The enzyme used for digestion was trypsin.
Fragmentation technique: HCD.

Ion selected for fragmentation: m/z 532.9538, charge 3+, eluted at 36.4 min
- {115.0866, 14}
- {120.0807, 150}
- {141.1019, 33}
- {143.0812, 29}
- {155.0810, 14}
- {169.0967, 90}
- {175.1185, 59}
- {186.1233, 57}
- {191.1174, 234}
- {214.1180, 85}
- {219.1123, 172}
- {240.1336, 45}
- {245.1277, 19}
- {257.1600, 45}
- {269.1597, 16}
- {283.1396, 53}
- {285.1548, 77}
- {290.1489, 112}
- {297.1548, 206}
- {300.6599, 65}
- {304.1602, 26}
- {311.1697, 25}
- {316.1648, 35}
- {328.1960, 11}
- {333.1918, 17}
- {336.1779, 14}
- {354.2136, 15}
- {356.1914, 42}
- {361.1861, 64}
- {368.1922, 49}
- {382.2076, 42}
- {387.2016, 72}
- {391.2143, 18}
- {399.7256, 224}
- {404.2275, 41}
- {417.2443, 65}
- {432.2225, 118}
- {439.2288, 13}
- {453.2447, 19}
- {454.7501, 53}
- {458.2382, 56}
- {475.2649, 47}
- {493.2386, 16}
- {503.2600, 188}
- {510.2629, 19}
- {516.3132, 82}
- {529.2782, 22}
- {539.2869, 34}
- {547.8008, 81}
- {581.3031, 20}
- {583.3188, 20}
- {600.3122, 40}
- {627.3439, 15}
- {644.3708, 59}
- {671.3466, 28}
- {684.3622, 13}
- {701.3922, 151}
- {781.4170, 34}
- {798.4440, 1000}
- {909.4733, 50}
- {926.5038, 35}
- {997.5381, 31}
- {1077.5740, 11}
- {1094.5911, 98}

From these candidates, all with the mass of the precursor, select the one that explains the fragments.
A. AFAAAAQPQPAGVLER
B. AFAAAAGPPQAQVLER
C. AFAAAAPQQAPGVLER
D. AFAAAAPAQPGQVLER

D, i.e. AFAAAAPAQPGQVLER. Matching the b and y ions to the spectrum gives 13 for A, 13 for B, 14 for C and 20 for D.

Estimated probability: 99%
Ion assignments: 115.0866: int AA-CO, 120.0807: immonium F, 141.1019: int AP-CO, 143.0812: int AA, 155.0810: int PG, 169.0967: int AP, 175.1185: y1, 191.1174: a2, 214.1180: int AAA, 219.1123: b2, 240.1336: int AAP, 283.1396: int QPG, 285.1548: int GQV, 290.1489: b3, 297.1548: int PAQ, 304.1602: y2, 311.1697: int AAAP, 333.1918: a4, 361.1861: b4, 368.1922: int APAQ, 382.2076: int PGQV, 391.2143: y7-NH3(2+), 399.7256: y7(2+), 404.2275: a5, 417.2443: y3, 432.2225: b5, 454.7501: y8-H2O(2+), 475.2649: a6, 503.2600: b6, 516.3132: y4, 539.2869: y10-NH3(2+), 547.8008: y10(2+), 583.3188: y11(2+), 600.3122: b7, 627.3439: y5-NH3, 644.3708: y5, 671.3466: b8, 684.3622: y6-NH3, 701.3922: y6, 781.4170: y7-NH3, 798.4440: y7, 909.4733: y8-NH3, 926.5038: y8, 997.5381: y9, 1077.5740: y10-NH3, 1094.5911: y10